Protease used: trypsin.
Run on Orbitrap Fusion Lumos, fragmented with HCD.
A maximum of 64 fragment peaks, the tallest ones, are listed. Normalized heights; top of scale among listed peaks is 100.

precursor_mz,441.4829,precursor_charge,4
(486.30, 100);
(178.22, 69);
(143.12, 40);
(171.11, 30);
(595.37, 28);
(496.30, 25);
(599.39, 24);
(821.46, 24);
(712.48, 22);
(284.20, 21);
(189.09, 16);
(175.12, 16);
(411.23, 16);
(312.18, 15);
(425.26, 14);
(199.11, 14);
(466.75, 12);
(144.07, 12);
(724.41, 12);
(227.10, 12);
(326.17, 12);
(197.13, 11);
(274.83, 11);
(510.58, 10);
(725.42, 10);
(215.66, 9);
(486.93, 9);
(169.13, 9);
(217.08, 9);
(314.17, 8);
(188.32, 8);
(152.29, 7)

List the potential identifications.
DTGK[GG]TPVEPEVAIHR
Chance of being right: 99%
Next best: n/a

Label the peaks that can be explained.
595.37 -> y5, 496.30 -> y4, 821.46 -> y7, 284.20 -> internal VAI, 189.09 -> a2, 175.12 -> y1, 411.23 -> y7++, 312.18 -> y2, 425.26 -> y3, 466.75 -> y8-H2O++, 724.41 -> y6, 326.17 -> internal PVE, 217.08 -> b2

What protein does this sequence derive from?
Small ribosomal subunit protein uS10 (RPS20, P60866), residues 5 to 19.